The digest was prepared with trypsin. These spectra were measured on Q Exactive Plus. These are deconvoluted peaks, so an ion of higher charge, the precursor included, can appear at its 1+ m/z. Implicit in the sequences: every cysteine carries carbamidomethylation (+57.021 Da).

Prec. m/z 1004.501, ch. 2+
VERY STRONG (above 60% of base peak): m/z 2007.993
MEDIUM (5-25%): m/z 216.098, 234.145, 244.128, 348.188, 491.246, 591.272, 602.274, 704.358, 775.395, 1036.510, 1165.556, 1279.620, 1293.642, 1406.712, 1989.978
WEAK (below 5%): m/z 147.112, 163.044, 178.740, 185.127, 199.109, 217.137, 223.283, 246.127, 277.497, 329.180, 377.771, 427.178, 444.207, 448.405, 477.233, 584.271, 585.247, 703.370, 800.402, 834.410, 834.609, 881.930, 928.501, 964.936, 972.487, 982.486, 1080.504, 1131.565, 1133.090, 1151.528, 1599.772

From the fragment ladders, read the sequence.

From precursor m/z 1004.501 and charge 2+, the neutral mass comes to 2006.987 Da.

y-ion series, C-terminus onward, starting at 19.018 (water plus a proton):
y1 147.112: +128.094 = K
y2 234.145: +87.033 = S
y3 348.188: +114.043 = N
y4 477.233: +129.045 = E
y5 591.272: +114.039 = N
y6 704.358: +113.086 = L/I
y7 775.395: +71.037 = A
y9 1036.510: +261.115 = maybe F + N; order not shown
y10 1165.556: +129.046 = E
y11 1293.642: +128.086 = K
y12 1406.712: +113.070 = L/I
The whole peptide (MH+) lies 601.28 above the last y ion, matching a gap of unknown composition

With a proton (1.007) as the starting point, the b ladder from the N-terminus reads:
b2 216.098: +215.091 = maybe N + T, or Q + S; order not shown
b3 329.180: +113.082 = L/I
b4 444.207: +115.027 = D
b6 602.274: +158.067 = maybe A + S, or G + T; order not shown
b(n) 972.487: +370.213 = a gap of unknown composition

Sequence with mass gaps: [215.091]LD[158.067]LKE[261.115]ALNENSK. Read L as L or I.

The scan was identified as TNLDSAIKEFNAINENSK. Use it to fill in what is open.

The gap of 215.091 is TN, calculated 215.091.
The gap of 158.067 is SA, calculated 158.069.
The gap of 261.115 is FN, calculated 261.111.
The whole peptide comes to 2006.991 Da, against 2006.987 measured.

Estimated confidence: confident
Fragment annotation:
y1: 147.112
int. AI: 185.127
b2: 216.098
y2: 234.145
b3: 329.180
y3: 348.188
b4-NH3: 427.178
b4: 444.207
y4: 477.233
b6-H2O: 584.271
b6-NH3: 585.247
y5: 591.272
b6: 602.274
y6: 704.358
y7: 775.395
b9: 972.487
y9: 1036.510
y10: 1165.556
y11: 1293.642
y12: 1406.712
prec: 2007.993